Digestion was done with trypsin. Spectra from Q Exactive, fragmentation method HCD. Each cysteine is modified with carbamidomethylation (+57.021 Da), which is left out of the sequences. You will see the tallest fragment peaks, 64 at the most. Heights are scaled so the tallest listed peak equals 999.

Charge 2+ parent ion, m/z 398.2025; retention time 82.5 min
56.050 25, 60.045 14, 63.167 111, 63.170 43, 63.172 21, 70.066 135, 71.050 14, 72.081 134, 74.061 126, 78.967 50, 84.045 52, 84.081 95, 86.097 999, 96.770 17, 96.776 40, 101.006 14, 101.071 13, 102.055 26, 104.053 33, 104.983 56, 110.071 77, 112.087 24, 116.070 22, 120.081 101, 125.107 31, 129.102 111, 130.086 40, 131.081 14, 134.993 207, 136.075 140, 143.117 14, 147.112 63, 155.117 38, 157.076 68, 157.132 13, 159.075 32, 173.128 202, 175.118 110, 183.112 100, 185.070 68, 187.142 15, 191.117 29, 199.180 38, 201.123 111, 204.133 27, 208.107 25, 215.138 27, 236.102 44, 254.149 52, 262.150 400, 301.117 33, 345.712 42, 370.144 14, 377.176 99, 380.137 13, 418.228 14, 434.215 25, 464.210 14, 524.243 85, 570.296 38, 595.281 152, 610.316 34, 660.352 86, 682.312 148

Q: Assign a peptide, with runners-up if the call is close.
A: LSAFN[Deamidated]SR
Estimated confidence: high

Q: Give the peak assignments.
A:
175.118 y1
262.150 y2
377.176 y3
524.243 y4
595.281 y5
682.312 y6
201.123 b2
183.112 b2-H2O
254.149 b3-H2O
173.128 a2
131.081 SA-CO internal
159.075 SA internal
60.045 imm S
86.097 imm L/I
112.087 imm R-NH3
120.081 imm F